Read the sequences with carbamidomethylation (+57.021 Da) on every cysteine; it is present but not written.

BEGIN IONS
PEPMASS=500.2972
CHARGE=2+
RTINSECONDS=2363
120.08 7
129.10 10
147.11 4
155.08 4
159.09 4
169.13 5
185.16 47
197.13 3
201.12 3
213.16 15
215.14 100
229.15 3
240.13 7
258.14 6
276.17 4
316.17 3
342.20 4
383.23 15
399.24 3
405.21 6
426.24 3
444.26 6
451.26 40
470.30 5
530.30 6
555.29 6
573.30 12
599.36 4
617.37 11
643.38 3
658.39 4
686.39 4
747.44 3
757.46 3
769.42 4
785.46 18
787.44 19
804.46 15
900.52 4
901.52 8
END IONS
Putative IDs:
- VIEKFPAPV - 0.99
Modified residues: none
Calculated mass: 998.5801 Da
Intensity explained: 69%
From protein: Serum amyloid P-component (APCS, P02743)
Position in protein: 103-111
Protein's organism: Homo sapiens
Residues whose order the peaks leave open: P6-A7, P8-V9
Ions assigned: 120.08 = immonium F; 185.16 = a2; 197.13 = y2-H2O; 213.16 = b2; 215.14 = y2; 240.13 = EK-H2O internal; 258.14 = EK internal; 316.17 = FPA internal; 342.20 = b3; 383.23 = y4; 405.21 = EKF internal; 444.26 = KFPA internal; 470.30 = b4; 530.30 = y5; 599.36 = b5-H2O; 617.37 = b5; 658.39 = y6; 757.46 = a7; 769.42 = y7-H2O; 785.46 = b7; 787.44 = y7; 900.52 = y8

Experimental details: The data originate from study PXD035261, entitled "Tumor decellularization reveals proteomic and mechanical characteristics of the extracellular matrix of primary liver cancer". Derived from Homo sapiens. Proteins were digested with trypsin. These are HCD spectra acquired on Orbitrap Fusion Lumos.